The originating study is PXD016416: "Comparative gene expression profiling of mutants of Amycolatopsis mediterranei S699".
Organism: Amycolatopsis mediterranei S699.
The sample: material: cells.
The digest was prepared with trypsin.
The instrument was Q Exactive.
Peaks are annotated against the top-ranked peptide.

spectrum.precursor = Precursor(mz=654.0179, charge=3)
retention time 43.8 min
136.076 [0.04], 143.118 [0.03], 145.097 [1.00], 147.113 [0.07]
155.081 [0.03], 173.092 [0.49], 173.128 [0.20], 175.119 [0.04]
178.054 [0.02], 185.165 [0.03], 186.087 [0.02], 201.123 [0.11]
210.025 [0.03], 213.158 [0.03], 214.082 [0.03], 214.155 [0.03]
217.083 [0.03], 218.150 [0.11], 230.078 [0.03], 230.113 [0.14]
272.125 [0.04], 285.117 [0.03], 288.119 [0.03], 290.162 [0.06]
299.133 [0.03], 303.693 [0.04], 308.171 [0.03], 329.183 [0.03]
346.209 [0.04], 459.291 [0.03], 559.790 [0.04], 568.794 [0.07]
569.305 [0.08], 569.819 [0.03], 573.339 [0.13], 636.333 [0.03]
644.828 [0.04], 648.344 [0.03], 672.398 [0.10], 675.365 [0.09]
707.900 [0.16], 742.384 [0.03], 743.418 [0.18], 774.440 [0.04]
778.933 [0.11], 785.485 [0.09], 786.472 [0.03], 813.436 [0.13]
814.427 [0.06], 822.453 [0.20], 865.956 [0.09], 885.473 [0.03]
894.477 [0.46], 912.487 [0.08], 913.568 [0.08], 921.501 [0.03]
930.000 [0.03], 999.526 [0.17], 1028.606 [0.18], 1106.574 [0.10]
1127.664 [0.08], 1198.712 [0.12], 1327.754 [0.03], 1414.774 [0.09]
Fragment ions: y1 +K = 147.113 | y2 +A = 218.150 | y3 +Q = 346.209 | y4 +L = 459.291 | y5 +N = 573.339 | y6 +V = 672.398 | y7 +L = 785.485 | y8 +K = 913.568 | y9 +D = 1028.606 | y10 +V = 1127.664 | y11 +A = 1198.712 | y12 +E = 1327.754 | y13 +S = 1414.774 | y13(2+) = 707.900 | y14(2+) +A = 743.418 | y15(2+) +A = 778.933 | y16(2+) +S = 822.453 | y17(2+) +S = 865.956 | y18(2+) +G = 894.477 | y19(2+) +A = 930.000 | b2 +TA = 173.092 | b3 +G = 230.113 | b14(2+) = 644.828 | y2-NH3 = 201.123 | y3-NH3 = 329.183 | y16-H2O(2+) = 813.436 | y18-H2O(2+) = 885.473 | b2-H2O = 155.081 | b4-H2O = 299.133 | b16-H2O(2+) = 742.384 | a2 = 145.097 | parent-NH3(3+) = 648.344 | int LV-CO = 185.165 | int LV = 213.158 | int SE = 217.083 | int ASE = 288.119
Peptide candidates: {"TAGSSAASEAVDKLVNLQAK": "confident"}
Mods: none | Calculated mass: 1959.0273 Da | Intensity explained: 75% | Backbone bonds with an ion: 19 of 19 | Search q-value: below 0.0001 | Protein match: Flagellar basal body-associated protein FliL (RAM_00615, A0A9R0NQ83) | Residues: 302-321 | Species: Amycolatopsis mediterranei | Precursor neutral mass: 1959.032 Da | Residues whose order the peaks leave open: none